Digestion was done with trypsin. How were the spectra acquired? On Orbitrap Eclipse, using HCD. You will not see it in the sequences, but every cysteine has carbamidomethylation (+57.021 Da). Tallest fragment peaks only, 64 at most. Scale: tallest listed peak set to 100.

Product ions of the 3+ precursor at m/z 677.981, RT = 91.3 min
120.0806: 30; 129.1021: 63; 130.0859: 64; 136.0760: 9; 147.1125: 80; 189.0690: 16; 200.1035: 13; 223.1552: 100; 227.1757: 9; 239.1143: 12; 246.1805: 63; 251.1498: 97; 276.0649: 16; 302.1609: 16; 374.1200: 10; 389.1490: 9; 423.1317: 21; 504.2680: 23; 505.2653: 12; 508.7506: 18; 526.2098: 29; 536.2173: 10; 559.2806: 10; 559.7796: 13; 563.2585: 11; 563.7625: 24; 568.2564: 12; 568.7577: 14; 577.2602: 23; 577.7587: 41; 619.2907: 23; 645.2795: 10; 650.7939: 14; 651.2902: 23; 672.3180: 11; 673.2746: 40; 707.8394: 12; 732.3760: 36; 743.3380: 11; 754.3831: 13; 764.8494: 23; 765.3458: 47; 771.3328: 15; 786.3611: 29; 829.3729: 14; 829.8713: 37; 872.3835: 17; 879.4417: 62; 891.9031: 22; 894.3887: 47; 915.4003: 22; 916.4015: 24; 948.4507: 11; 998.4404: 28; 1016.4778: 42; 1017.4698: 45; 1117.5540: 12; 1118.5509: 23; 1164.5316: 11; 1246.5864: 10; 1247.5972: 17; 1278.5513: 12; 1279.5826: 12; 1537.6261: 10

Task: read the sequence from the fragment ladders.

The precursor ion at m/z 677.981 carries charge 3+, so its neutral mass is 2030.921 Da.

The y ions, taken from the C-terminus, build up from water plus a proton (19.018):
y1 147.1125: +128.0947 = K
y2 246.1805: +99.0680 = V
y4 504.2680: +258.0875 = possibly E + E
y5 619.2907: +115.0227 = D
y6 732.3760: +113.0853 = L/I
y7 879.4417: +147.0657 = F
y9 1117.5540: +238.1123 = tentatively H + T, order unknown
y10 1246.5864: +129.0324 = E
Whole peptide (MH+) minus the last y ion: 785.34 = an open gap

The b ladder begins at 1.007 (a proton) and is read from the N-terminus:
b2 251.1498: +250.1425 = tentatively H + L/I, order unknown
b4 526.2098: +275.0600 = tentatively C(+57.02) + D, order unknown
b5 673.2746: +147.0648 = F
b6 786.3611: +113.0865 = L/I
b7 915.4003: +129.0392 = E

Partial sequence: (250.1425 Da)(275.0600 Da)FLE(238.1123 Da)FLD(258.0875 Da)VK. L stands for leucine or isoleucine, which have the same mass.

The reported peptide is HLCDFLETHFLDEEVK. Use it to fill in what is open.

250.1425: HL, 250.143 by calculation
275.0600: C(+57.02)D, 275.058 by calculation
238.1123: TH, 238.107 by calculation
258.0875: EE, 258.085 by calculation
Whole peptide: calculated 2030.941 Da, measured 2030.921.

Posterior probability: 90%
Assignments: 120.0806 imm(F) | 129.1021 y1-H2O+ | 130.0859 y1-NH3+ | 147.1125 y1+ | 223.1552 a2+ | 239.1143 int TH | 246.1805 y2+ | 251.1498 b2+ | 276.0649 int CD | 374.1200 int DEE | 389.1490 int LCD | 423.1317 int CDF | 504.2680 y4+ | 508.7506 y8++ | 526.2098 b4+ | 536.2173 int LCDF | 559.2806 y9++ | 559.7796 y9++ 13C | 568.2564 b9-H2O++ | 568.7577 b9-H2O++ 13C | 577.2602 b9++ | 619.2907 y5+ | 645.2795 a5+ | 650.7939 b10++ | 672.3180 p-NH3+++ | 673.2746 b5+ | 732.3760 y6+ | 764.8494 b12++ | 786.3611 b6+ | 829.3729 b13++ | 879.4417 y7+ | 915.4003 b7+ | 916.4015 b7+ 13C | 998.4404 b8-H2O+ | 1016.4778 p++ | 1117.5540 y9+ | 1246.5864 y10+